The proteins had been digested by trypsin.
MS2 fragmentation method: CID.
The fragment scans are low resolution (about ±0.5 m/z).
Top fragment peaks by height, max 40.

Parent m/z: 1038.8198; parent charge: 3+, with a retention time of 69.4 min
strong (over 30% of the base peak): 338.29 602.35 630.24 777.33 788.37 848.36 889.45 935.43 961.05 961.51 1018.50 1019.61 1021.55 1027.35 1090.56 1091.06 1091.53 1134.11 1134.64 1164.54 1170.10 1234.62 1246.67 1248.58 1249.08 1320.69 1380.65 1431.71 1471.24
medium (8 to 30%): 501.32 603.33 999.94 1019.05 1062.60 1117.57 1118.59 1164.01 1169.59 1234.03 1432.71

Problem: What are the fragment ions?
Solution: 338.29 [y2], 501.32 [y3], 602.35 [y4], 603.33 [y4 iso1], 630.24 [b7-H2O], 777.33 [b8], 788.37 [y6], 848.36 [b9], 889.45 [y7], 935.43 [b10], 961.05 [y14++], 999.94 [b18++], 1018.50 [y8], 1090.56 [y17++], 1117.57 [y9], 1118.59 [y9 iso1], 1134.11 [y18++], 1164.01 [b21++], 1169.59 [y19++], 1234.03 [y20++], 1246.67 [y10], 1431.71 [y12], 1432.71 [y12 iso1]

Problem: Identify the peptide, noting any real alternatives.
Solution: [Acetyl]-SGSMATAEASGSDGK[TMTpro]GQEVETSVTYYR
Estimated probability: 99%

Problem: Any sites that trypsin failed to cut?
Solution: The chain stayed uncut after K15, which makes 1.